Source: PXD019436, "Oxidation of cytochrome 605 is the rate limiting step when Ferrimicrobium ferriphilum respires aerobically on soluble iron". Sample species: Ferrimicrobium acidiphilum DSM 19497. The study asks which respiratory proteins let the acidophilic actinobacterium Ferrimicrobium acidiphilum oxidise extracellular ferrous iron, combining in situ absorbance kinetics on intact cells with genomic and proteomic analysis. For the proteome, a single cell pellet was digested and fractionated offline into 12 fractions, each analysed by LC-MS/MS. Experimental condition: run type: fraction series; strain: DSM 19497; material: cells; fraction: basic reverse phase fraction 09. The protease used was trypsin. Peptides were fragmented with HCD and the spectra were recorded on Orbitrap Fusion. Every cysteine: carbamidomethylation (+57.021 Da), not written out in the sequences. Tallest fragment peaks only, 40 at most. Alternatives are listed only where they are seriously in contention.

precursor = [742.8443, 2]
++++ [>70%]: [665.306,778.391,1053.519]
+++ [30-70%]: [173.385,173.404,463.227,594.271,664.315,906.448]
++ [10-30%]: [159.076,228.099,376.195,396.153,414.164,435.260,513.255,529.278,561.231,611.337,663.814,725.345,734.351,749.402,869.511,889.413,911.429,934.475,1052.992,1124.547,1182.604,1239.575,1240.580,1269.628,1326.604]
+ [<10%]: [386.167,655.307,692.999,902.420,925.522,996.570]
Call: GTSN[+0.9840]AFQLAMSSNR
Assignment confidence: 99%
Not ruled out: nothing close
Mods: deamidation on N4 | Formula: C60H97N19O23S | Monoisotopic mass: 1483.6725 Da | Mass error: +1.0 ppm | Bond coverage: 10 of 13 | From protein: Periplasmic binding protein domain-containing protein (FEAC_28220, A0A0D8FQN3) | Protein's organism: Ferrimicrobium acidiphilum | Precursor neutral mass: 1483.674 Da
Ion assignments: y9 = 1053.519, y7 = 778.391, y6 = 665.306, y8 = 906.448, y5 = 594.271, y4 = 463.227, y11 iso1 = 1240.580, b5-H2O = 414.164, y8-NH3 = 889.413, y11 = 1239.575, y10 = 1124.547, y3 = 376.195, b2 = 159.076, y12 = 1326.604, b3-H2O = 228.099, b6-H2O = 561.231, y12^2 = 663.814, y12-NH3^2 = 655.307